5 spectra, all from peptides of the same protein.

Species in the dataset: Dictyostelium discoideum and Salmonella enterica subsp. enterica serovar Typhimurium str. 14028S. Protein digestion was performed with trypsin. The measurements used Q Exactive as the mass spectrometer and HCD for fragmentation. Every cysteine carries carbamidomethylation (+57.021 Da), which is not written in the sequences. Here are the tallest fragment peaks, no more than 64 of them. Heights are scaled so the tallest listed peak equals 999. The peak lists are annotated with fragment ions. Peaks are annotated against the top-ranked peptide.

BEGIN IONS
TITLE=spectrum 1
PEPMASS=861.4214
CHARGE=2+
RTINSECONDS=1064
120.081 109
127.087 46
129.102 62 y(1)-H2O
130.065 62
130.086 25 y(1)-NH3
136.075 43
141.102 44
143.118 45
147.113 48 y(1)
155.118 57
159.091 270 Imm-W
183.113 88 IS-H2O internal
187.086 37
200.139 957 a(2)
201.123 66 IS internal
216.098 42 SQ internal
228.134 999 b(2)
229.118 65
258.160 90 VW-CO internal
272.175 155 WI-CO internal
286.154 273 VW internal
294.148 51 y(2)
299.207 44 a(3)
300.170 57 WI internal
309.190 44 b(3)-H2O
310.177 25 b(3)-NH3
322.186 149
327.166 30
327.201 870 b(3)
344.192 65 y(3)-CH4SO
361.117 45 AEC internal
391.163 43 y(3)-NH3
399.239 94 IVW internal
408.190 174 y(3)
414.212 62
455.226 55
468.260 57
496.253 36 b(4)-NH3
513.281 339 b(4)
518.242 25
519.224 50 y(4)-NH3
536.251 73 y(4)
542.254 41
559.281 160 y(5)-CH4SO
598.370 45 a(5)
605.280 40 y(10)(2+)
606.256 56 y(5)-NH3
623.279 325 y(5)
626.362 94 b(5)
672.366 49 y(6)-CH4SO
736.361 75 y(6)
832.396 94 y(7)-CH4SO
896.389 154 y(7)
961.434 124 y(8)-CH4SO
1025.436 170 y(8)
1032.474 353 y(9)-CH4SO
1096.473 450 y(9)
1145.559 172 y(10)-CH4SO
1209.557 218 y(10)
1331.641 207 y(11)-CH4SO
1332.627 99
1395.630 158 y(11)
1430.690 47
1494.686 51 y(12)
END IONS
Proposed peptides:
1) NIVWIAECISQNM(+15.99)K	very high

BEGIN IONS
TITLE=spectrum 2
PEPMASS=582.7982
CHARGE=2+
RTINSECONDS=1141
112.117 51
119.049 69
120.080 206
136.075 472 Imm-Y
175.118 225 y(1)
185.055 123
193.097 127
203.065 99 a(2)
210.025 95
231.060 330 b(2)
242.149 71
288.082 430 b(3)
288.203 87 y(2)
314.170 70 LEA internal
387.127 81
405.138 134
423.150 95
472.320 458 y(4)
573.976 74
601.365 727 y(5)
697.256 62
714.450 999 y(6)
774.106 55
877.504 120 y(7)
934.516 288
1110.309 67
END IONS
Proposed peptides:
1) DDGYLEAILR	very high

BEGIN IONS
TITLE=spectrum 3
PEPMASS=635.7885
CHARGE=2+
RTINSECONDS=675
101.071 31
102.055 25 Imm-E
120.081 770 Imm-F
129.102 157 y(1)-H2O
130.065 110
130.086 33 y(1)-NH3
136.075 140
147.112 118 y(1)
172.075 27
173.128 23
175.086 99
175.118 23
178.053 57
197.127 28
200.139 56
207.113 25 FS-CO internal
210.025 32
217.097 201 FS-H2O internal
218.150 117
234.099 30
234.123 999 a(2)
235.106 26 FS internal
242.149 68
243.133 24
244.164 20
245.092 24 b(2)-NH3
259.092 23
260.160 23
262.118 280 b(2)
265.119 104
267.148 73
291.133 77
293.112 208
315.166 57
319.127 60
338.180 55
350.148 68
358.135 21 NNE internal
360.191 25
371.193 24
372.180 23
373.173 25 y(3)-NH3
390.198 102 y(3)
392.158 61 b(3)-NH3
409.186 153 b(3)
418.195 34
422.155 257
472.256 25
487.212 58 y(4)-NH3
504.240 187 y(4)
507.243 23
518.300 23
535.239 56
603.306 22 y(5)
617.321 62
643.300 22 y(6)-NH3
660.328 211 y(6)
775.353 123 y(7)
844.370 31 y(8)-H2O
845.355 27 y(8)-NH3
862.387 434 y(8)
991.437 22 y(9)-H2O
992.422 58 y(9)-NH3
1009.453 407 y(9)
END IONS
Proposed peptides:
1) NFFSDGVNNEK	very high

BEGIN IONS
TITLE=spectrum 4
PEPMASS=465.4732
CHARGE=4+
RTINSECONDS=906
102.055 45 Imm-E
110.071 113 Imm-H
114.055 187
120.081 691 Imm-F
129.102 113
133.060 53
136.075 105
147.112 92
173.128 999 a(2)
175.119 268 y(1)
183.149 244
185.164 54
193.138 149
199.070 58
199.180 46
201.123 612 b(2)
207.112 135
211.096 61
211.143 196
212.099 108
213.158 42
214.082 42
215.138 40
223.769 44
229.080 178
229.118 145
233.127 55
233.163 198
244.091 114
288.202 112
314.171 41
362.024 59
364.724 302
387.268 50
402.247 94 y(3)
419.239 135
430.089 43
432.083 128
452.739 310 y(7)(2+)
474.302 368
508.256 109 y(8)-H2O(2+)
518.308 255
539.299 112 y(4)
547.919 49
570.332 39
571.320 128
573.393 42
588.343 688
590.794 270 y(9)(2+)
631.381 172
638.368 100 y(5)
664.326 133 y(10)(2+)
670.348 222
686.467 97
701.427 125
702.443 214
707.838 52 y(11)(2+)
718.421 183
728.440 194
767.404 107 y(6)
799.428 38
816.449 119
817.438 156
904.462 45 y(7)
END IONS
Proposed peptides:
1) SLEDSFFEHEVHLNR	very high

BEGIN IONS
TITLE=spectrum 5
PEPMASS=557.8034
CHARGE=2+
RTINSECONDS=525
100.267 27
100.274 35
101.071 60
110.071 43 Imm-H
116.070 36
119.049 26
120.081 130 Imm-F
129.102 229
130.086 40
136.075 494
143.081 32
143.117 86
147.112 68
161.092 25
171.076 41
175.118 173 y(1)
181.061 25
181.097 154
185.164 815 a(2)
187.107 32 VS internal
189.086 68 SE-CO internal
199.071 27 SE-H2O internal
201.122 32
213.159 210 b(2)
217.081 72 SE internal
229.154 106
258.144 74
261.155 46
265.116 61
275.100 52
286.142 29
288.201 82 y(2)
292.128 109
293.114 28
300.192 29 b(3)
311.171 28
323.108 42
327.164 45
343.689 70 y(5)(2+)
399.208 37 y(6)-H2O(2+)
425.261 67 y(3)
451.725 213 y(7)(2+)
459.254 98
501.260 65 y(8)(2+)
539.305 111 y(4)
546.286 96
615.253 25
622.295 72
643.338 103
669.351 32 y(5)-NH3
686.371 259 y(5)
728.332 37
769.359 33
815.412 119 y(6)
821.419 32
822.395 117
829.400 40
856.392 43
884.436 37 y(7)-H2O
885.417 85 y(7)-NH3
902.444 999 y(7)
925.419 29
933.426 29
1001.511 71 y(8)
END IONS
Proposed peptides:
1) LVSEFNHIR	very high

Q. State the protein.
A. V-type proton ATPase subunit d (vatD-1, P54641, Dictyostelium discoideum).

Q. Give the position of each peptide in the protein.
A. DDGYLEAILR (18-27), LVSEFNHIR (84-92), NFFSDGVNNEK (283-293), SLEDSFFEHEVHLNR (294-308), NIVWIAECISQNMK (333-346).

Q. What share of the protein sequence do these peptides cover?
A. 17% of the sequence (59 out of 356 residues).